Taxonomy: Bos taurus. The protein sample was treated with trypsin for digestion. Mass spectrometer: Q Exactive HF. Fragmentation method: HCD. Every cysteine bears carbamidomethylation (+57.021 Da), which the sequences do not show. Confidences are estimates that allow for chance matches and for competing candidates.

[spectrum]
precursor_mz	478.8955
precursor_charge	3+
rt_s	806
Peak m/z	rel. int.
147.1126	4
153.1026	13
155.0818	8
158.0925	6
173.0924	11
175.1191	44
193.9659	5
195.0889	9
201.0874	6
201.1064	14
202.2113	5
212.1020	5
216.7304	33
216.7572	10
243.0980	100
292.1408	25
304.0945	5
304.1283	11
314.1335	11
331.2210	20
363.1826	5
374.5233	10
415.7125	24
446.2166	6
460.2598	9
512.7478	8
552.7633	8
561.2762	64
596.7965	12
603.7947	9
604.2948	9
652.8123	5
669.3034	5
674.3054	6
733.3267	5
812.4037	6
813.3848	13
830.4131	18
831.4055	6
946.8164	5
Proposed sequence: [+42.0106]-AEAPGHPGSEERR
Conf.: firm
Chemical formula: C58H91N21O22 | Intensity explained: 72% | Bond coverage: 7 of 12 | Source protein: Lymphocyte-specific protein 1 (LSP1, Q0P5E0) | Location: 2-14 | Organism: Bos taurus | Residues whose order the peaks leave open: A1-E2, G5-H6, P7-E10
Fragment matches: 175.1191 = y1, 331.2210 = y2, 460.2598 = y3, 830.4131 = y7, 415.7125 = y7(2+), 512.7478 = y9(2+), 561.2762 = y10(2+), 374.5233 = y10(3+), 596.7965 = y11(2+), 243.0980 = b2, 314.1335 = b3, 158.0925 = y1-NH3, 812.4037 = y7-H2O, 813.3848 = y7-NH3, 552.7633 = y10-NH3(2+), 155.0818 = internal-PG, 173.0924 = internal-EA-CO, 195.0889 = internal-GH, 201.0874 = internal-EA, 292.1408 = internal-PGH, 446.2166 = internal-PGHPG